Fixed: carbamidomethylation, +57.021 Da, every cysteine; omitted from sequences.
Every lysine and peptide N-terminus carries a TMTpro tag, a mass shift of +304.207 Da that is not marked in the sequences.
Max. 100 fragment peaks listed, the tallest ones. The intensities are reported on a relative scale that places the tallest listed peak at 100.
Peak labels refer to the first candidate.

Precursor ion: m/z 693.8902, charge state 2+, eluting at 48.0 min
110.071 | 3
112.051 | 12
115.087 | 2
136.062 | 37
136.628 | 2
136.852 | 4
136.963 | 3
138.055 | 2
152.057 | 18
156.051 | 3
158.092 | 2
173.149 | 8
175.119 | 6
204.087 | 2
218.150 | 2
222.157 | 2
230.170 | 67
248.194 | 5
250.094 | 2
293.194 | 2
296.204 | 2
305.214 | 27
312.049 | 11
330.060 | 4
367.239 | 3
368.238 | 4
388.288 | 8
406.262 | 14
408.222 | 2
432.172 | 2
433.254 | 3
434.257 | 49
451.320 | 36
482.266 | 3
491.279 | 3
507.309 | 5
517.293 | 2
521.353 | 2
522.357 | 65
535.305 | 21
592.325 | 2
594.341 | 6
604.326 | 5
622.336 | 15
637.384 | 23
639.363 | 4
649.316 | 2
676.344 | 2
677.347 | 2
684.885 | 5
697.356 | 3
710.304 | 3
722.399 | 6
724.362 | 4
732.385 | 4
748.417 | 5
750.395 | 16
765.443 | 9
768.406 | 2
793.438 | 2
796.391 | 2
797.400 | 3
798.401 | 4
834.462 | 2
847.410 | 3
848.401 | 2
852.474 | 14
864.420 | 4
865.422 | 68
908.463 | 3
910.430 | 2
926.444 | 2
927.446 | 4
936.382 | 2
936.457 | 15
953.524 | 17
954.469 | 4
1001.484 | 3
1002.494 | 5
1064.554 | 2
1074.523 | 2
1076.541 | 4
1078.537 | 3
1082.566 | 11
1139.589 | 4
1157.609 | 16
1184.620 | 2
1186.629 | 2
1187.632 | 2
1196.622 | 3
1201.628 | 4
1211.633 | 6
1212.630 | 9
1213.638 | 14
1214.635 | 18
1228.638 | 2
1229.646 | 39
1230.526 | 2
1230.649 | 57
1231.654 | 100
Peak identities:
y1 +K 451.320
y2 +A 522.357
y3 +D 637.384
y4 +Q 765.443
y5 +S 852.474
y6 +T 953.524
b1 +E 434.257
b2 +T 535.305
b3 +S 622.336
b4 +Q 750.395
b5 +D 865.422
b6 +A 936.457
y4-NH3 748.417
y5-H2O 834.462
b2-H2O 517.293
b3-H2O 604.326
b4-H2O 732.385
b5-H2O 847.410
b5-NH3 848.401
a1 406.262
a2 507.309
a3 594.341
a4 722.399
a6 908.463
parent-H2O++ 684.885
internal TSQD 432.172
tag ion 305.214
Leading candidate: ETSQDAK
Est. probability: 99%
Also possible: n/a
Calculated monoisotopic mass: 1385.7648 Da
Precursor error: +0.8 ppm
Intensity explained: 43%
Protein: Kinesin-like protein KIF1C (KIF1C, O43896)
Taxon: Homo sapiens
Precursor neutral mass: 1385.766 Da

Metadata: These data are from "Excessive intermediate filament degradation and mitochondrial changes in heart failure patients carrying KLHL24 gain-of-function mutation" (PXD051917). Origin (species): Homo sapiens. Cardiomyocytes were lysed in SDS, reduced, alkylated, digested with trypsin, labelled with TMTpro, pooled and split into 20 high-pH fractions. FFPE heart tissue was digested label-free. Both were run on nanoLC C18 with Orbitrap Exploris 480 DDA. The protease here was trypsin. Acquisition details: instrument Orbitrap Exploris 480, fragmentation HCD.